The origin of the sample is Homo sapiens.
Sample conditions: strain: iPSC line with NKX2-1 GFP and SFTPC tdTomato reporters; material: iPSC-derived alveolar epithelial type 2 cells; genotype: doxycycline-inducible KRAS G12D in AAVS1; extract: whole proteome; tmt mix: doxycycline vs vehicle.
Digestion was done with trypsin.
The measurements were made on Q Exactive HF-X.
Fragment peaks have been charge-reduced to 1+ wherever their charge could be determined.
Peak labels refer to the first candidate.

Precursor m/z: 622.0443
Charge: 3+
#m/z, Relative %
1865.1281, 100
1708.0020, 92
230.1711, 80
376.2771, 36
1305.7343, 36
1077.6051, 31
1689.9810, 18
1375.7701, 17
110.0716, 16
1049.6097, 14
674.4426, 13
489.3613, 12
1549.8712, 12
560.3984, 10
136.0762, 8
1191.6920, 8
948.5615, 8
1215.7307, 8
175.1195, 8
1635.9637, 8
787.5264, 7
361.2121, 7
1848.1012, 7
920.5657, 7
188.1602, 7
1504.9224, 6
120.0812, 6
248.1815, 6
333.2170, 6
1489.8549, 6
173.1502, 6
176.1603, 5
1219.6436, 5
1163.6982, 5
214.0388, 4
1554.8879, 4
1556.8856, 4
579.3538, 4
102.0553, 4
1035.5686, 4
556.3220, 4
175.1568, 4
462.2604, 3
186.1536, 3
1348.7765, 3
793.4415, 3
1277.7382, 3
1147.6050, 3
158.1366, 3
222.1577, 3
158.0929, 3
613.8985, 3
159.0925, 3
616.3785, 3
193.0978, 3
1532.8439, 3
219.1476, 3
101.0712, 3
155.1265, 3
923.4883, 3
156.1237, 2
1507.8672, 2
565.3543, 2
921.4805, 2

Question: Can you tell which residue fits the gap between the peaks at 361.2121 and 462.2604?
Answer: A difference of 101.0483 is observed; it matches threonine (T), residue mass 101.0477.

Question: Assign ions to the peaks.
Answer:
y1 +K(tmt)	376.2771
y2 +L	489.3613
y3 +A	560.3984
y4 +N	674.4426
y5 +L	787.5264
b1 +(tmt)-M	361.2121
b2 +T	462.2604
b4 +K(tmt)E	948.5615
b5 +E	1077.6051
b8 +LNA	1375.7701
a1	333.2170
a4	920.5657
a5	1049.6097
imm. E	102.0553
tag ion	230.1711

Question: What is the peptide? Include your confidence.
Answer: {"(tmt)-MTK(tmt)EELNALK(tmt)": "99%"}

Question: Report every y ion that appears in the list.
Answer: y1, y2, y3, y4 and y5.

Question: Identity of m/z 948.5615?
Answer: m/z 948.5615 is due to b4, that is, the first 4 residues (MTKE), charge 1+.

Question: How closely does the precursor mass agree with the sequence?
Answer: Theoretical m/z = 622.0442, thus error = +0.1 ppm.

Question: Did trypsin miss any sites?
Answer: The peptide has 1, after K3.